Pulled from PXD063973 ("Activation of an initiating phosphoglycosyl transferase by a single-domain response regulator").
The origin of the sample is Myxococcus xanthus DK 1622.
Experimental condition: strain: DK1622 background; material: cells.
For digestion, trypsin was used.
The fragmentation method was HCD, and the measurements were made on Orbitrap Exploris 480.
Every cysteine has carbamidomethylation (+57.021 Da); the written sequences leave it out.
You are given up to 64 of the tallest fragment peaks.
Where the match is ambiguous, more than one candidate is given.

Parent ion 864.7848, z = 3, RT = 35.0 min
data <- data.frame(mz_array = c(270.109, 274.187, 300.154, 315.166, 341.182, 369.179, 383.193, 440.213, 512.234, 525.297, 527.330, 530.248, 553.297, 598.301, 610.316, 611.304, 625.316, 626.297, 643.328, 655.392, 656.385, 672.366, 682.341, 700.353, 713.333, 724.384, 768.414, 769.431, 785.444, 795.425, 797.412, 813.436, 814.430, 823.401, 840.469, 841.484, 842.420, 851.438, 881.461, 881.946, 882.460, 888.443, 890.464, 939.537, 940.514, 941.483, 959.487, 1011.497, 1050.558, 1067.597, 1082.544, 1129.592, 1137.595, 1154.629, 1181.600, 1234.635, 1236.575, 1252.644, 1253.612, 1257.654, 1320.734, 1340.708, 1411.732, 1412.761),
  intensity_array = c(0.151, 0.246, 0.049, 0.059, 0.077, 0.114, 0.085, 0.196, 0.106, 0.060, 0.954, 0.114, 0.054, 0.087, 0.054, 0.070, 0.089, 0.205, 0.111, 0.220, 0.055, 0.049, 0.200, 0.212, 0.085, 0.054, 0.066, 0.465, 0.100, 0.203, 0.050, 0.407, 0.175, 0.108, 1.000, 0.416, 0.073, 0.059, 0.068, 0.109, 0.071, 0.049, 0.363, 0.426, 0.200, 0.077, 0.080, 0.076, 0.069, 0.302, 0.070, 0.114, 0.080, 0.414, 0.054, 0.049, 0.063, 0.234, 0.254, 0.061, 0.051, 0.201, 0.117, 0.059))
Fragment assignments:
| m/z | ion |
|---|---|
| 274.187 | y_2 |
| 527.330 | y_5 |
| 655.392 | y_6 |
| 769.431 | y_7 |
| 840.469 | y_8 |
| 939.537 | y_9 |
| 1067.597 | y_10 |
| 1154.629 | y_11 |
| 1340.708 | y_12 |
| 890.464 | y_17++ |
| 530.248 | b_5 |
| 643.328 | b_6 |
| 700.353 | b_7 |
| 813.436 | b_8 |
| 1082.544 | b_11 |
| 1181.600 | b_12 |
| 1252.644 | b_13 |
| 1137.595 | y_11-NH3 |
| 881.461 | y_17-H2O++ |
| 881.946 | y_17-NH3++ |
| 383.193 | b_4-H2O |
| 512.234 | b_5-H2O |
| 625.316 | b_6-H2O |
| 682.341 | b_7-H2O |
| 795.425 | b_8-H2O |
| 1234.635 | b_13-H2O |
| 785.444 | a_8 |
| 270.109 | internal PGD |
| 300.154 | internal ELG |
| 315.166 | internal SQV |
| 369.179 | internal PGDV |
| 440.213 | internal PGDVA |
| 626.297 | internal PGDVAW |
Top hit: ELASELGLPGDVAWSQVANQPGVVR
Chance of being right: 0.99
Mods: none; Molecular formula: C114H182N32O37; Calculated monoisotopic mass: 2591.3344 Da; Precursor mass error: -0.7 ppm; Matched intensity: 72%; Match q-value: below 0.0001; Protein: YicC family protein (MXAN_4706, Q1D3A5); Measured neutral mass: 2591.333 Da